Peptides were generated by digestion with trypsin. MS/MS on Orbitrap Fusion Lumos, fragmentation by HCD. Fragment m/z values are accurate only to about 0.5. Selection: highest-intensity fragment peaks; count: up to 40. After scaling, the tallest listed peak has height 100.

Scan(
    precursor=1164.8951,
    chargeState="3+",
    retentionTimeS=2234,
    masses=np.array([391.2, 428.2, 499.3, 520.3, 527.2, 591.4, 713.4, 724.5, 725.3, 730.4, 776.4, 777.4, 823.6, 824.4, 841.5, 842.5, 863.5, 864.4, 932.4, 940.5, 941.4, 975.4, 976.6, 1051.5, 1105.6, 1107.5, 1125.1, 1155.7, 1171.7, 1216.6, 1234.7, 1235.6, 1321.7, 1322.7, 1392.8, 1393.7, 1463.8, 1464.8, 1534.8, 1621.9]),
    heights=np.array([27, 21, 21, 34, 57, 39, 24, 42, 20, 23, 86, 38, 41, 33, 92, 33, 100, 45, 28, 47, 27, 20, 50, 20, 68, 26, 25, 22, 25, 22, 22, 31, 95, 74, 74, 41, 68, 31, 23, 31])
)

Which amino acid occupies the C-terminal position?
Lysine, symbol K.

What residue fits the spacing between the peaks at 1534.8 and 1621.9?
The match is serine (S): gap 87.1, residue mass 87.0.

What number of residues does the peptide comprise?
34 residues in total.

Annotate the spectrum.
391.2 -> y3, 520.3 -> y4, 591.4 -> y5, 776.4 -> y7, 863.5 -> y8, 976.6 -> y9, 1105.6 -> y10, 1234.7 -> y11, 1321.7 -> y12, 1392.8 -> y13, 1463.8 -> y14, 1534.8 -> y15, 1621.9 -> y16, 428.2 -> b4, 527.2 -> b5, 841.5 -> b8, 1216.6 -> y11-H2O, 724.5 -> b7-H2O, 499.3 -> a5, 940.5 -> b9 or y18++, 725.3 -> b7-H2O 13C, 777.4 -> y7 13C, 842.5 -> b8 13C, 864.4 -> y8 13C, 1322.7 -> y12 13C, 1393.7 -> y13 13C, 1464.8 -> y14 13C

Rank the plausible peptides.
GIEQVSQVVQTNSATAEESAAASEELSGQAEMLK (0.90); or GIEQVSQVVQTNSATAEQSAAASEELSGQAEMLK selected as M+1 (0.05)
More than one sequence is compatible with the scan.

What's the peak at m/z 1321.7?
m/z 1321.7: y12, the last 12 residues (SEELSGQAEMLK), charge 1+.

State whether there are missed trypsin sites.
No.

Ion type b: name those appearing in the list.
b4, b5 and b8.

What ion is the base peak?
The ion observed at m/z 863.5 is y8. It represents the last 8 residues (SGQAEMLK), charge 1+.